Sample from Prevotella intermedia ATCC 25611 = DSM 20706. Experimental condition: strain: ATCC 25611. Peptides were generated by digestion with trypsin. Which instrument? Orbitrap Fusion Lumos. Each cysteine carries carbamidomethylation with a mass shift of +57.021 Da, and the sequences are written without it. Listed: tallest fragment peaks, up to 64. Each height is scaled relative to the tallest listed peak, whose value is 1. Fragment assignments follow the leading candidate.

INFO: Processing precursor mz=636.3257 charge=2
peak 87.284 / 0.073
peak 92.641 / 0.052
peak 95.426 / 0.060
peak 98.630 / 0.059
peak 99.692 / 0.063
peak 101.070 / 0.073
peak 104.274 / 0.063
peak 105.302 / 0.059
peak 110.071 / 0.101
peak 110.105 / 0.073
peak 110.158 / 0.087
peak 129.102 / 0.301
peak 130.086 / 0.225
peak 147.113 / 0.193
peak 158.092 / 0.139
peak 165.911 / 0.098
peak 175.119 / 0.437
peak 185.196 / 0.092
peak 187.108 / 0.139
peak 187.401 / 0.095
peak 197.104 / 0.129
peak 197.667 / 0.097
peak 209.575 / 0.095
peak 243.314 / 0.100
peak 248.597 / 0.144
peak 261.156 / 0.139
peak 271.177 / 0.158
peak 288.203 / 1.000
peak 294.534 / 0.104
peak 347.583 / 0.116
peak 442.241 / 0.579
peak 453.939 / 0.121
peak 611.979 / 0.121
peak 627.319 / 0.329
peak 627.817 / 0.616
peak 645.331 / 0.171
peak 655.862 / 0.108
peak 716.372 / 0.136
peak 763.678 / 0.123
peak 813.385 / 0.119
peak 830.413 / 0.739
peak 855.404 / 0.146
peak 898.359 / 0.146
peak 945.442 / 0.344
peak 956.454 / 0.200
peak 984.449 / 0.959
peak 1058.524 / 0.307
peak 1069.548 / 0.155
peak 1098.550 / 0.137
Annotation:
y(1)-NH3: 158.092
y(1): 175.119
b(2)-NH3: 197.104
y(2)-NH3: 271.177
y(2): 288.203
b(4): 442.241
b(6): 627.319
prec-NH3++: 627.817
y(6): 645.331
y(7): 716.372
y(8)-NH3: 813.385
y(8): 830.413
b(9): 855.404
y(9): 945.442
a(10): 956.454
b(10): 984.449
y(10): 1058.524
Likeliest peptide: GRIDNAGNGEIR
ID confidence: almost certain, 99%
Theoretical neutral mass: 1270.6378 Da
Error: -0.8 ppm
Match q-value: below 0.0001
Precursor neutral mass: 1270.637 Da
Residues whose order the peaks leave open: G1-R2, G7-G9